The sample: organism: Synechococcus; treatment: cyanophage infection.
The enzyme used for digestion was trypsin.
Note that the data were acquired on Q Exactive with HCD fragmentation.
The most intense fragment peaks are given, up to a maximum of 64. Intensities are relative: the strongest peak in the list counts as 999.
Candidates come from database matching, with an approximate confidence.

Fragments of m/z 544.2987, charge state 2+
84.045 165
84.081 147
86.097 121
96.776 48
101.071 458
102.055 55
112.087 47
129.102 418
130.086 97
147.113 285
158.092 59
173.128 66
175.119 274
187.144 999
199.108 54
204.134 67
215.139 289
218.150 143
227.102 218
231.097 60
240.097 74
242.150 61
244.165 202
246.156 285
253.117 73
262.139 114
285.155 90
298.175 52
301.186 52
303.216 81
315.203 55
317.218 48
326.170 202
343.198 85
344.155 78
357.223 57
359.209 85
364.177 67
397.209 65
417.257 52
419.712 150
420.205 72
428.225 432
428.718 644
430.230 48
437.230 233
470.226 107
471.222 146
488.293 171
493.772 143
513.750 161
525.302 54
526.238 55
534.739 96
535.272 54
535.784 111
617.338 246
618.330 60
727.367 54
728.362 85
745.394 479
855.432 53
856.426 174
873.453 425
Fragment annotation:
| m/z | ion |
|---|---|
| 147.113 | y1 +K |
| 303.216 | y2 +R |
| 417.257 | y3 +N |
| 488.293 | y4 +A |
| 617.338 | y5 +E |
| 745.394 | y6 +Q |
| 873.453 | y7 +Q |
| 437.230 | y7²⁺ |
| 493.772 | y8²⁺ +L |
| 215.139 | b2 +TL |
| 343.198 | b3 +Q |
| 129.102 | y1-H2O |
| 130.086 | y1-NH3 |
| 728.362 | y6-NH3 |
| 856.426 | y7-NH3 |
| 428.225 | y7-H2O²⁺ |
| 428.718 | y7-NH3²⁺ |
| 326.170 | b3-NH3 |
| 187.144 | a2 |
| 315.203 | a3 |
| 535.784 | p-NH3²⁺ |
| 242.150 | int(LQ) |
| 84.045 | imm E-H2O |
| 84.081 | imm K-NH3 |
| 86.097 | imm L/I |
| 101.071 | imm Q |
| 102.055 | imm E |
| 112.087 | imm R-NH3 |
Shortlist: {"TLQQEANRK": "99%"}
PTMs: none
Molecular formula: C44H78N16O16
Calculated monoisotopic mass: 1086.5782 Da
Precursor mass error: +4.3 ppm
Matched intensity: 66%
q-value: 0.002
Neutral mass: 1086.583 Da
Termini: one end was not made by the enzyme